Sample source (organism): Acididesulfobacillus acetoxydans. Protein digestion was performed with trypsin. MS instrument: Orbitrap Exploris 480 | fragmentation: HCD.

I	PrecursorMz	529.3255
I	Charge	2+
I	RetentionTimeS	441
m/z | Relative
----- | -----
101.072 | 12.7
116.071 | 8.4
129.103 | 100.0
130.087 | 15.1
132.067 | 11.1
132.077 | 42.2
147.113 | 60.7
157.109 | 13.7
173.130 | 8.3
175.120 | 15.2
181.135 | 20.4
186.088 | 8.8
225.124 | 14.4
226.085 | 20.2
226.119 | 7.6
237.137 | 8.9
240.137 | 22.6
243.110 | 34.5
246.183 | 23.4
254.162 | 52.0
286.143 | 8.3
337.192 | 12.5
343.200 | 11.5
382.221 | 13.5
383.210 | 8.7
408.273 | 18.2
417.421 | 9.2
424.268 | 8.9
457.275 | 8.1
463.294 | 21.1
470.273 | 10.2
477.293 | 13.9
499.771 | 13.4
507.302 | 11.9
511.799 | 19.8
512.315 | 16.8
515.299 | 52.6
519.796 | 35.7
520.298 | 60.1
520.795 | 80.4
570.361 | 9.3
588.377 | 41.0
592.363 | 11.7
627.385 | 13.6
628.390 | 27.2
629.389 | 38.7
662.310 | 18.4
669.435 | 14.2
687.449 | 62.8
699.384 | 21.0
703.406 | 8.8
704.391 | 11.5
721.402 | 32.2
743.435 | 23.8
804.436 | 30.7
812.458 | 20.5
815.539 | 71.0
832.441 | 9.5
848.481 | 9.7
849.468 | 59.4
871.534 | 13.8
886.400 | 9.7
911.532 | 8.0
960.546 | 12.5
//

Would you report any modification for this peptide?
No modification to report.

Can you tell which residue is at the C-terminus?
That is lysine (K).

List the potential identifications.
  NQKVSAALVK (prob. 99%)

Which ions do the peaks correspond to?
- 147.113: y1
- 246.183: y2
- 588.377: y6
- 687.449: y7
- 815.539: y8
- 408.273: y8²⁺
- 243.110: b2
- 470.273: b4
- 699.384: b7
- 812.458: b8
- 911.532: b9
- 129.103: y1-H2O
- 130.087: y1-NH3
- 570.361: y6-H2O
- 669.435: y7-H2O
- 463.294: y9-H2O²⁺
- 226.085: b2-NH3
- 343.200: SAAL internal
- 101.072: Imm-Q

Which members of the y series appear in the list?
y1, y2, y6, y7 and y8.